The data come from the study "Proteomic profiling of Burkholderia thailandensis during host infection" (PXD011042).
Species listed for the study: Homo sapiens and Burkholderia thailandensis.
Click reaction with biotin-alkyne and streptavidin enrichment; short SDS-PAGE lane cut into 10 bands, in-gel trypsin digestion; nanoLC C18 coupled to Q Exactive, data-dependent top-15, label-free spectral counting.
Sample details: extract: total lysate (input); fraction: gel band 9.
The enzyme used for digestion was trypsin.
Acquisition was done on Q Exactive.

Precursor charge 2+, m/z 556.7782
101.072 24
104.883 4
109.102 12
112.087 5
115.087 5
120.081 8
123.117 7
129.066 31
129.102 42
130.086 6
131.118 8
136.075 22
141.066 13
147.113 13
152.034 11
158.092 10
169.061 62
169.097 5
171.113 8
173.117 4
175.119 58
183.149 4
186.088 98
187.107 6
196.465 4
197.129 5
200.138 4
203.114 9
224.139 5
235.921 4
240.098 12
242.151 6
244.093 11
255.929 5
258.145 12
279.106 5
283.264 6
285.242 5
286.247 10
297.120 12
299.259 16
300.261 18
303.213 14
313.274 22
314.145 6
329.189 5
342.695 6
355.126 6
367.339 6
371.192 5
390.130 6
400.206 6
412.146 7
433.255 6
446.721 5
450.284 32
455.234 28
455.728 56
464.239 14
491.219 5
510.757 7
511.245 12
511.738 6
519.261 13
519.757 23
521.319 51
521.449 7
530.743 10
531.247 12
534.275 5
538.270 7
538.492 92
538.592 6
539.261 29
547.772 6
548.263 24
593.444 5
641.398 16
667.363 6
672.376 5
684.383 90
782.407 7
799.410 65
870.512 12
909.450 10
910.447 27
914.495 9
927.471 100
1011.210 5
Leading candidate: GQQDYAFKR (0.99)
PTMs: none; Calculated monoisotopic mass: 1111.5411 Da; Species: Burkholderia thailandensis; Residues the ladder does not order: G1-Q2
Ions assigned:
927.47,y7
186.09,b2
684.38,y5
799.41,y6
169.06,b2-NH3
175.12,y1
455.73,y7-NH3(2+)
521.32,y4
450.28,y3
455.23,y7-H2O(2+)
910.45,y7-NH3
101.07,immonium Q
548.26,precursor-NH3(2+)
519.76,y8-NH3(2+)
136.08,immonium Y
303.21,y2
464.24,y7(2+)
519.26,y8-H2O(2+)
297.12,b3-NH3
244.09,internal QD
158.09,a2
909.45,y7-H2O
120.08,immonium F
412.15,b4-NH3
433.26,y3-NH3
400.21,y6(2+)
667.36,y5-NH3
547.77,precursor-H2O(2+)
342.70,y5(2+)
314.15,b3
112.09,immonium R-NH3